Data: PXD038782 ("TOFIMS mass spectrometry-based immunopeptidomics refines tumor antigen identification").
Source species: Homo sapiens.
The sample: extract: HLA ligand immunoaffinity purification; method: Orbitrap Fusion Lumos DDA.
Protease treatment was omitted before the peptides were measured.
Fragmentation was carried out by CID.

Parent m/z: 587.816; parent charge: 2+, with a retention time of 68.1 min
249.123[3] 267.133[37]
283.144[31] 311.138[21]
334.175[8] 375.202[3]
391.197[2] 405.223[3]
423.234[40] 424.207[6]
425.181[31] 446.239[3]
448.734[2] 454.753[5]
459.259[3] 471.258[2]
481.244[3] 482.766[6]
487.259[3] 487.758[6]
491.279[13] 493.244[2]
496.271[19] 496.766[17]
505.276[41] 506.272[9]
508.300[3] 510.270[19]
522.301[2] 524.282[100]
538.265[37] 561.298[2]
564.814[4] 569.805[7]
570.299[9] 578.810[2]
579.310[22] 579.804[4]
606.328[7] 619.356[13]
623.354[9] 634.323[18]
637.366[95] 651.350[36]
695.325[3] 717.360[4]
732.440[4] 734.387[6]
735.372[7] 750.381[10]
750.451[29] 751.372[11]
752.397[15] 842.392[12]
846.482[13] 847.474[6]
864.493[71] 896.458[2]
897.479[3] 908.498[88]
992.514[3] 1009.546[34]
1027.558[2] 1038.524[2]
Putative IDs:
1. FYNLLTRTF: 99%
Modifications: none
Calculated mass: 1173.6182 Da
Matched intensity: 84%
Backbone bonds with an ion: 8 of 8
Measured neutral mass: 1173.617 Da
Order not fixed by the main ion series: none
Marked peaks:
* 267.133 = y2
* 423.234 = y3
* 524.282 = y4
* 637.366 = y5
* 750.451 = y6
* 864.493 = y7
* 1027.558 = y8
* 311.138 = b2
* 425.181 = b3
* 538.265 = b4
* 651.350 = b5
* 752.397 = b6
* 908.498 = b7
* 454.753 = b7 2+
* 1009.546 = b8
* 505.276 = b8 2+
* 249.123 = y2-H2O
* 405.223 = y3-H2O
* 506.272 = y4-H2O
* 619.356 = y5-H2O
* 732.440 = y6-H2O
* 846.482 = y7-H2O
* 847.474 = y7-NH3
* 634.323 = b5-NH3
* 734.387 = b6-H2O
* 735.372 = b6-NH3
* 446.239 = b7-NH3 2+
* 992.514 = b8-NH3
* 496.271 = b8-H2O 2+
* 496.766 = b8-NH3 2+
* 283.144 = a2
* 510.270 = a4
* 623.354 = a5
* 578.810 = precursor-H2O 2+
* 391.197 = internal YNL